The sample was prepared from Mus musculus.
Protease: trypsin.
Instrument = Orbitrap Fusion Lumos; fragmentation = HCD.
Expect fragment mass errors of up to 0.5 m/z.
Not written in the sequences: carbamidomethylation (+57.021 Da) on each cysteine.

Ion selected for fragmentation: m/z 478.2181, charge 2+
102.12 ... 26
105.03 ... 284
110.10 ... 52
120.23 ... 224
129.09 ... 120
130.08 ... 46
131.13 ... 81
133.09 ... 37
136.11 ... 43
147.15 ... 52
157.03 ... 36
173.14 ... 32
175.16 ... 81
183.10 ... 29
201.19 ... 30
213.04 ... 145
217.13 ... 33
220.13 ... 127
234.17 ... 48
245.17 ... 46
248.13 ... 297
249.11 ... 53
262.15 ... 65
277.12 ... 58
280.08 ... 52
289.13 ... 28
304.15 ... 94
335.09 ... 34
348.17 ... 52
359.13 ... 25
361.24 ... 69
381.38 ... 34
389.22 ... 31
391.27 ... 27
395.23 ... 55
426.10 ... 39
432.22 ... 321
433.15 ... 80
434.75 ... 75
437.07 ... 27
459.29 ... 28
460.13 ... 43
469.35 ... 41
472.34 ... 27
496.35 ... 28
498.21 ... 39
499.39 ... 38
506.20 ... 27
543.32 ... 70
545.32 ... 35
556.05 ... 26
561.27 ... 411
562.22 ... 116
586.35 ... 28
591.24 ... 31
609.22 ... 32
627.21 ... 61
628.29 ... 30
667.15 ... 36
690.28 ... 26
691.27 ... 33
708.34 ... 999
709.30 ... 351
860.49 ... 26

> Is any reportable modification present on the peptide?
No, none to report.

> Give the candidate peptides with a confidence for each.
{"SCFEAVSR": "confident, 99%"}

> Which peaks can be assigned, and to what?
ion	m/z
y6	708.34
y5	561.27
y6 13C	709.30
y4	432.22
b2	248.13
imm(F)	120.23
a2	220.13
y5 13C	562.22
y1	175.16
y4 13C	433.15
y5-H2O	543.32
y3	361.24
y2	262.15
b3	395.23
y2-NH3	245.17
b4-H2O	506.20
y6-H2O	690.28